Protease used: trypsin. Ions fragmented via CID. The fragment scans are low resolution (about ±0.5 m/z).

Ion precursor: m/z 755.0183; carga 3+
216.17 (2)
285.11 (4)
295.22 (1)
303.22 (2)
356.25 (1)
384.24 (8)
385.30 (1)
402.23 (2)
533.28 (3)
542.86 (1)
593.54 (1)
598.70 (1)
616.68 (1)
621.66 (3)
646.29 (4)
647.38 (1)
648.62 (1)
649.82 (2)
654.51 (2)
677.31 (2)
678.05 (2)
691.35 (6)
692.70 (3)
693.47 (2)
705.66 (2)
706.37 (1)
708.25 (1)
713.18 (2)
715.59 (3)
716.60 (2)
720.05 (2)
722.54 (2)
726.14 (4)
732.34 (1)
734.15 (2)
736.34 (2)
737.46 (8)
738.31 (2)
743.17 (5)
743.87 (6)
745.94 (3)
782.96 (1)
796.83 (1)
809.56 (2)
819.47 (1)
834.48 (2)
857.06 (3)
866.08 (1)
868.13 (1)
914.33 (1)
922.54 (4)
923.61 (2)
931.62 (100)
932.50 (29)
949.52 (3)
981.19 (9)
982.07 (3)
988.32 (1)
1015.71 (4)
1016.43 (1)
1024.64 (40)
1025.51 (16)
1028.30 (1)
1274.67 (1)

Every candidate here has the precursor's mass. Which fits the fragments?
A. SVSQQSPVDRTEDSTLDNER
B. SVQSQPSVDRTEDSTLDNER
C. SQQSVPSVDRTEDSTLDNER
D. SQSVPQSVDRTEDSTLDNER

Select D (SQSVPQSVDRTEDSTLDNER).

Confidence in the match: very high, 99%
Identified fragments:
285.11 b(3)-H2O
384.24 b(4)-H2O
385.30 b(4)-H2O iso1
402.23 b(4)
533.28 y(4)
621.66 y(16)³⁺
646.29 y(5)
647.38 y(5) iso1
715.59 b(13)²⁺
809.56 b(15)²⁺
834.48 y(7)
857.06 b(16)-H2O²⁺
922.54 y(16)-H2O²⁺
931.62 y(16)²⁺
949.52 y(8)
981.19 y(17)²⁺
1015.71 y(18)-H2O²⁺
1024.64 y(18)²⁺